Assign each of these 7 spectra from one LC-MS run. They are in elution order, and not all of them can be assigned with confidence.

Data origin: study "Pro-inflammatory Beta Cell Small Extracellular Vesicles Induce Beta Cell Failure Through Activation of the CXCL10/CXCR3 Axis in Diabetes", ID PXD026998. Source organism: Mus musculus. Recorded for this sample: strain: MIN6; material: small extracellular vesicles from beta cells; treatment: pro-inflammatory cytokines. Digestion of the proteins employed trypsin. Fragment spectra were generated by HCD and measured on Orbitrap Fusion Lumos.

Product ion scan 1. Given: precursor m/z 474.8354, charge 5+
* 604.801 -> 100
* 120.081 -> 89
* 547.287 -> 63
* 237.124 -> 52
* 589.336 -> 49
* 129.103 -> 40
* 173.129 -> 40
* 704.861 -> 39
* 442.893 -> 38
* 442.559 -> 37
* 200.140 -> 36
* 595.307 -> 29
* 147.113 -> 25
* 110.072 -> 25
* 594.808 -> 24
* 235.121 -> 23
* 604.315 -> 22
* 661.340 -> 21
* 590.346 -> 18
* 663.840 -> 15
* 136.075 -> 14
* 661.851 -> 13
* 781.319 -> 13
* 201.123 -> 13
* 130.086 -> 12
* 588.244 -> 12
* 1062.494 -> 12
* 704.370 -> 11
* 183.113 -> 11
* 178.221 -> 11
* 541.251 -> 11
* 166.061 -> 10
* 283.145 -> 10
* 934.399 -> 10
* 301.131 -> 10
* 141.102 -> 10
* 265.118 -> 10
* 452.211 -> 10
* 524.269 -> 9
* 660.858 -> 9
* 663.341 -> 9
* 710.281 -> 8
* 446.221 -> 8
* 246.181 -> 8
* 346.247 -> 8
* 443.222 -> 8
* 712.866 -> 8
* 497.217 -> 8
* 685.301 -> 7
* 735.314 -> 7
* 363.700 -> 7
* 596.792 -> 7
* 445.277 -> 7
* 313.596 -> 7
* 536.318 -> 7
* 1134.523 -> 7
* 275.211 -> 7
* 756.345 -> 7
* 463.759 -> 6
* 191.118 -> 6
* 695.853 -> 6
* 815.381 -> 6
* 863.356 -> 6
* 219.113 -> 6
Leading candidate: NLYHSEAFSIN(deam)FRDAEEAKK
Est. probability: 90%
Protein match: Alpha-1-antiproteinase (SERPINA1, P34955) | Protein's organism: Bos taurus | Observed mass: 2369.141 Da
Ion assignments: [(110.072, "imm. H"), (120.081, "imm. F"), (129.103, "y1-H2O"), (130.086, "y1-NH3"), (136.075, "imm. Y"), (147.113, "y1"), (200.140, "a2"), (275.211, "y2"), (346.247, "y3"), (547.287, "y9 2+"), (604.801, "y10 2+"), (661.340, "y11 2+"), (695.853, "y12-H2O 2+"), (704.861, "y12 2+"), (815.381, "b7")]

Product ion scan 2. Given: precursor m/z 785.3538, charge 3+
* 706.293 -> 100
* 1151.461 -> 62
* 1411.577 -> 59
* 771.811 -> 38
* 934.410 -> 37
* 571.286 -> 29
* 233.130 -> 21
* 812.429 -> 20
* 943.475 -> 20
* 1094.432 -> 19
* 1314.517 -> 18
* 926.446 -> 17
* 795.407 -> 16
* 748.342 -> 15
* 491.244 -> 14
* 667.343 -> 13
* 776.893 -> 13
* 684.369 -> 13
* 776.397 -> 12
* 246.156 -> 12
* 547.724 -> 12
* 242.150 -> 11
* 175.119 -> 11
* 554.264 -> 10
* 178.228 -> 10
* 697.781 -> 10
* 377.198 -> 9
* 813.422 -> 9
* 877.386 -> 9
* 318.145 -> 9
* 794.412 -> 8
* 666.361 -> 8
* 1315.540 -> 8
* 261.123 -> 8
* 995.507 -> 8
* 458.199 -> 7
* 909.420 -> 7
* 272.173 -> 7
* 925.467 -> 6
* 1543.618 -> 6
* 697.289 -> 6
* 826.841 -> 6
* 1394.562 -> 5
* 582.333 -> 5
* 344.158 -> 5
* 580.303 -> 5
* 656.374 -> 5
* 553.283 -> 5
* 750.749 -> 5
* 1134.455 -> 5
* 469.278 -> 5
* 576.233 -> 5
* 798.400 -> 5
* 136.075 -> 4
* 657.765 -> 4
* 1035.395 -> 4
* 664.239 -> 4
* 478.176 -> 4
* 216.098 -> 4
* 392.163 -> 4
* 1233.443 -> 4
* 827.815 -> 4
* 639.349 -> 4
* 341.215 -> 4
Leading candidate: NTQNLLQMPYGC(cam)WEQNMAR
Est. probability: 75%
Alternative assignments: another sequence or form (confidence 25%)
Observed mass: 2353.040 Da
Ion assignments: [(136.075, "imm. Y"), (175.119, "y1"), (216.098, "b2"), (233.130, "internal PY-CO"), (242.150, "internal LQ"), (246.156, "y2"), (261.123, "internal PY"), (318.145, "internal PYG"), (344.158, "b3"), (377.198, "y3"), (392.163, "internal MPY"), (458.199, "b4"), (469.278, "internal QNLL"), (478.176, "internal PYGC(cam)"), (491.244, "y4"), (547.724, "y8 2+"), (553.283, "b5-H2O"), (554.264, "b5-NH3"), (571.286, "b5"), (576.233, "y9 2+"), (656.374, "a6"), (657.765, "y10 2+"), (666.361, "b6-H2O"), (667.343, "b6-NH3"), (684.369, "b6"), (697.289, "y11-H2O 2+"), (697.781, "y11-NH3 2+"), (706.293, "y11 2+"), (748.342, "y6"), (771.811, "y12 2+"), (794.412, "b7-H2O"), (795.407, "b7-NH3"), (812.429, "b7"), (826.841, "y13-H2O 2+"), (925.467, "b8-H2O"), (926.446, "b8-NH3"), (934.410, "y7"), (943.475, "b8"), (1094.432, "y8"), (1134.455, "y9-NH3"), (1151.461, "y9"), (1314.517, "y10"), (1394.562, "y11-NH3"), (1411.577, "y11")]

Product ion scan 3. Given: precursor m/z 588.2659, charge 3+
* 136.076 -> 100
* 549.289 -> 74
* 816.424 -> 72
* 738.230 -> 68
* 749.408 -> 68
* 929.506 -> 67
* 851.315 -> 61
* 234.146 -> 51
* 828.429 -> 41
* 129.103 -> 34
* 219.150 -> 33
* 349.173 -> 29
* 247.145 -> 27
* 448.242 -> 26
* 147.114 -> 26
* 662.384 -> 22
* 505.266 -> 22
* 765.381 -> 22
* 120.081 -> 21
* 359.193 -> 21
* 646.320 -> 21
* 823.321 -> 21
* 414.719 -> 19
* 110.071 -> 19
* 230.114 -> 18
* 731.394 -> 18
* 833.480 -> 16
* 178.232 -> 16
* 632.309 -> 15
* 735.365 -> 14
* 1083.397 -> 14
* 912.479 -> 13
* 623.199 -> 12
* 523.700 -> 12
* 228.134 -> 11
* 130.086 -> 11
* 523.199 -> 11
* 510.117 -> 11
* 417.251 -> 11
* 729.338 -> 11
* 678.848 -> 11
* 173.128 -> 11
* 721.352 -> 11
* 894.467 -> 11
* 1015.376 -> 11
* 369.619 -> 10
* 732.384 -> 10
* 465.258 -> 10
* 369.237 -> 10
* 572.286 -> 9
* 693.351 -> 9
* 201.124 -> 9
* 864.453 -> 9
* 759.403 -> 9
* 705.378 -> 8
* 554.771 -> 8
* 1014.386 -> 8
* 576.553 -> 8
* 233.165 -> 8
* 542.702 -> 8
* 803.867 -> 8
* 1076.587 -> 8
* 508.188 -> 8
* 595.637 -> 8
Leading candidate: VQNDIDIYSLTVDSK plus an iron(III) ion in place of three protons (+52.911 Da), site not determined
Est. probability: 90%
Protein match: Inter-alpha-trypsin inhibitor heavy chain H4 (ITIH4, Q3T052) | Protein's organism: Bos taurus | Observed mass: 1761.776 Da
Ion assignments: [(129.103, "y1-H2O"), (130.086, "y1-NH3"), (136.076, "imm. Y"), (147.114, "y1"), (173.128, "internal SL-CO"), (201.124, "internal SL"), (228.134, "b2"), (234.146, "y2"), (349.173, "y3"), (448.242, "y4"), (505.266, "internal IDIY"), (510.117, "b4"), (549.289, "y5"), (623.199, "b5"), (662.384, "y6"), (731.394, "y7-H2O"), (732.384, "y7-NH3"), (738.230, "b6"), (749.408, "y7"), (823.321, "a7"), (851.315, "b7"), (894.467, "y8-H2O"), (912.479, "y8"), (1014.386, "b8"), (1083.397, "b9-H2O")]

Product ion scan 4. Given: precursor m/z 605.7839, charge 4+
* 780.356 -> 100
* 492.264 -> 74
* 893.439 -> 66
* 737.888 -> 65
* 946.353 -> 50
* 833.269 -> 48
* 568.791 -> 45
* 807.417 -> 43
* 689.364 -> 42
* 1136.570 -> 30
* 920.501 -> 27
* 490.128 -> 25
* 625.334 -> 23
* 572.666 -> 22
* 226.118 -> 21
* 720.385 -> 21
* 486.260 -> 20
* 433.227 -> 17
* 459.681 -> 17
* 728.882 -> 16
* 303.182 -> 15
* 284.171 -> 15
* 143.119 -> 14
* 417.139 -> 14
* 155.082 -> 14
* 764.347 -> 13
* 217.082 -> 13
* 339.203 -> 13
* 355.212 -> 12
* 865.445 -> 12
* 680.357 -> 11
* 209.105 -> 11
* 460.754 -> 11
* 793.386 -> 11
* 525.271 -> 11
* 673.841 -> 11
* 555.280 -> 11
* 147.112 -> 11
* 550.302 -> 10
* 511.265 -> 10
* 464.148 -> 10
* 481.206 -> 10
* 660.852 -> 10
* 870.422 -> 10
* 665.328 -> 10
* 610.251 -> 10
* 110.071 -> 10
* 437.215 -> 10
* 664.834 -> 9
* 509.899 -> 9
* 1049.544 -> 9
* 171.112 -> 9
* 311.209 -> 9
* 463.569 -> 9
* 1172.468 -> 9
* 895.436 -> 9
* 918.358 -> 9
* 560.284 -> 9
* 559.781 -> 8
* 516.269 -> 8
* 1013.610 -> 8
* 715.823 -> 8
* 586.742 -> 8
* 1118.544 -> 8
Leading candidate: AVEHLDDLPGALSELSDLHAHK with an iron(III) ion in place of three protons (+52.911 Da) (unlocalised)
Est. probability: 90%
Protein match: Hemoglobin subunit alpha (HBA, P01966) | Protein's organism: Bos taurus | Observed mass: 2419.106 Da
Ion assignments: [(110.071, "imm. H"), (143.119, "a2"), (147.112, "y1"), (155.082, "internal PG"), (171.112, "b2"), (209.105, "internal HA"), (217.082, "internal SE"), (226.118, "internal PGA"), (284.171, "y2"), (303.182, "y5 2+"), (339.203, "internal LPGA"), (355.212, "y3"), (417.139, "b7 2+"), (437.215, "b4"), (460.754, "y8 2+"), (492.264, "y4"), (516.269, "y9-H2O 2+"), (525.271, "y9 2+"), (550.302, "b5"), (555.280, "internal PGALSE"), (559.781, "y10-H2O 2+"), (560.284, "y10-NH3 2+"), (568.791, "y10 2+"), (625.334, "y11 2+"), (660.852, "y12 2+"), (665.328, "b6"), (680.357, "y13-H2O 2+"), (689.364, "y13 2+"), (720.385, "y6"), (728.882, "y14-H2O 2+"), (737.888, "y14 2+"), (807.417, "y7"), (833.269, "b7"), (918.358, "a8"), (920.501, "y8"), (946.353, "b8"), (1049.544, "y9"), (1136.570, "y10")]

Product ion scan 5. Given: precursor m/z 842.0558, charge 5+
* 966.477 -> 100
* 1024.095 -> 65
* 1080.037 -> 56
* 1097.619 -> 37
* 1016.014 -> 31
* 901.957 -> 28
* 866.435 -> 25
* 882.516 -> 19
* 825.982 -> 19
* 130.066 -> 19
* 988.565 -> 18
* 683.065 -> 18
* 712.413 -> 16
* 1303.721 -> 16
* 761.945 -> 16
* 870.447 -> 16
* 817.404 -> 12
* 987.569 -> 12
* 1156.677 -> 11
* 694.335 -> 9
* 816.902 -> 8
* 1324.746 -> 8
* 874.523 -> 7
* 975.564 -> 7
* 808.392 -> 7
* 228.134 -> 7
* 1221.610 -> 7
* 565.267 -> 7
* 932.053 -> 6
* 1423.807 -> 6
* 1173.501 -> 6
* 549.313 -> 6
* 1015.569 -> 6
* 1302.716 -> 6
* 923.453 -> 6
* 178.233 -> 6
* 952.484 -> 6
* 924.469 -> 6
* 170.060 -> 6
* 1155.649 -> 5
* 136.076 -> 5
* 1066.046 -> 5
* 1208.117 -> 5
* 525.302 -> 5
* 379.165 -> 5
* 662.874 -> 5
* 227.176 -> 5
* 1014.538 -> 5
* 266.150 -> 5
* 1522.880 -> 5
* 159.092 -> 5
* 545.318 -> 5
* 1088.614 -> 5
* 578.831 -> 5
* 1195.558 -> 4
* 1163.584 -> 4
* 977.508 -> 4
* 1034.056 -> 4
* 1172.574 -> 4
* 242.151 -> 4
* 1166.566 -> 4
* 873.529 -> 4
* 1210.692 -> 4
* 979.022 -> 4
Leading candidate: VTGWGNRRETWTTSVAEVQPSVLQVVNLPLVERPVC(cam)K with an M+1 precursor
Est. probability: 90%
Protein match: Prothrombin (F2, P00735) | Protein's organism: Bos taurus | Observed mass: 4205.243 Da (M+1 peak)
Ion assignments: [(159.092, "imm. W"), (228.134, "internal VQ"), (242.151, "internal LQ"), (525.302, "internal PSVLQ"), (549.313, "y9 2+"), (662.874, "y11 2+"), (683.065, "y18 3+"), (712.413, "y12 2+"), (761.945, "y13 2+"), (808.392, "b14-NH3 2+"), (816.902, "b14 2+"), (817.404, "b14 2+ 13C"), (825.982, "y14 2+"), (866.435, "b15 2+"), (870.447, "y7-NH3"), (882.516, "y15 2+"), (901.957, "b16 2+"), (932.053, "y16 2+"), (966.477, "b17 2+"), (975.564, "y17 2+"), (1015.569, "y18-NH3 2+"), (1016.014, "b18 2+"), (1024.095, "y18 2+"), (1080.037, "b19 2+"), (1097.619, "y9"), (1163.584, "b21-NH3 2+"), (1210.692, "y10"), (1221.610, "b22 2+"), (1324.746, "y11"), (1423.807, "y12"), (1522.880, "y13")]

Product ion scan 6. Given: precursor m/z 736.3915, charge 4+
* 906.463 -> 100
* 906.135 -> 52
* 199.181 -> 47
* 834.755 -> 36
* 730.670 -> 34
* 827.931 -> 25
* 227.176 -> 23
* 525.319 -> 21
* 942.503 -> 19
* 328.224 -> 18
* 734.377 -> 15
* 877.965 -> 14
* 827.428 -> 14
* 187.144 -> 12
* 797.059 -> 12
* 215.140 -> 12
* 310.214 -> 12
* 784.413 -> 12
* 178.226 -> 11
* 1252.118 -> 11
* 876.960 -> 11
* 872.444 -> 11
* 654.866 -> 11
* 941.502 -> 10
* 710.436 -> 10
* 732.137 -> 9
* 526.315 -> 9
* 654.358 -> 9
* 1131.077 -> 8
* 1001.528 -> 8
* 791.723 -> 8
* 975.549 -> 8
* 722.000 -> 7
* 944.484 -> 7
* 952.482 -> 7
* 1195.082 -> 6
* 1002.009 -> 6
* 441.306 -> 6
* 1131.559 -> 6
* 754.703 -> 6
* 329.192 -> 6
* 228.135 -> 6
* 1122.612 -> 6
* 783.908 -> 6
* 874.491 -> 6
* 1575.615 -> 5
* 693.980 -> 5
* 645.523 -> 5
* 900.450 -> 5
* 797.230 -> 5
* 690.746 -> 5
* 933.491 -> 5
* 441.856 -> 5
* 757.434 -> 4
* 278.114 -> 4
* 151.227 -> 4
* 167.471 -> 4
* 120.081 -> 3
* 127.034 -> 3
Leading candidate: unassigned
Observed mass: 2941.537 Da

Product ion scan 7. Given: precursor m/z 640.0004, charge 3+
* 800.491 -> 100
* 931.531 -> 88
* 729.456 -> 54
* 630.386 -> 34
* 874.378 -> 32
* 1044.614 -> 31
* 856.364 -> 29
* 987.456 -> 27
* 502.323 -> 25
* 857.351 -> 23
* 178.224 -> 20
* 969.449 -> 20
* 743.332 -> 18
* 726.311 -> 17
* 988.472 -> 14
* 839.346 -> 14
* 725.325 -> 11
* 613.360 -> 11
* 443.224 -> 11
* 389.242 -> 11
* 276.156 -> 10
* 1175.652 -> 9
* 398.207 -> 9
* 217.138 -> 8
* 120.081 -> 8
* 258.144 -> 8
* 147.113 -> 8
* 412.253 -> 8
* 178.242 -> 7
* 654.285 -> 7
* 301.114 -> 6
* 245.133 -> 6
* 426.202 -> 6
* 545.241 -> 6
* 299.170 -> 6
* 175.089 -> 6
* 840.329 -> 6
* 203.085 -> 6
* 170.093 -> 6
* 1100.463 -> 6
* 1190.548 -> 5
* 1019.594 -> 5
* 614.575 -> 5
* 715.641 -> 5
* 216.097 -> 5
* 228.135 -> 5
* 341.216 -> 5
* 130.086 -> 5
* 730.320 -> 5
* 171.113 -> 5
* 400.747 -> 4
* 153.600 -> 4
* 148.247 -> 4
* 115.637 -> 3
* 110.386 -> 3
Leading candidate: GGTNINDAMLMAVQLLEK
Est. probability: 99%
Protein match: Inter-alpha-trypsin inhibitor heavy chain H4 (ITIH4, Q3T052) | Protein's organism: Bos taurus | Observed mass: 1916.979 Da | Cleavage: one end was not made by the enzyme
Ion assignments: [(130.086, "y1-NH3"), (147.113, "y1"), (171.113, "internal AV"), (175.089, "internal AM-CO"), (203.085, "internal AM"), (216.097, "b3"), (217.138, "internal ML-CO"), (228.135, "internal NI"), (245.133, "internal ML"), (258.144, "y2-H2O"), (276.156, "y2"), (299.170, "internal AVQ"), (301.114, "internal NDA"), (341.216, "internal VQL"), (389.242, "y3"), (400.747, "y7 2+"), (412.253, "internal AVQL"), (426.202, "b5-NH3"), (443.224, "b5"), (502.323, "y4"), (613.360, "y5-NH3"), (630.386, "y5"), (654.285, "b7-H2O"), (725.325, "b8-H2O"), (726.311, "b8-NH3"), (729.456, "y6"), (743.332, "b8"), (800.491, "y7"), (856.364, "b9-H2O"), (857.351, "b9-NH3"), (874.378, "b9"), (931.531, "y8"), (969.449, "b10-H2O"), (987.456, "b10"), (1044.614, "y9"), (1175.652, "y10")]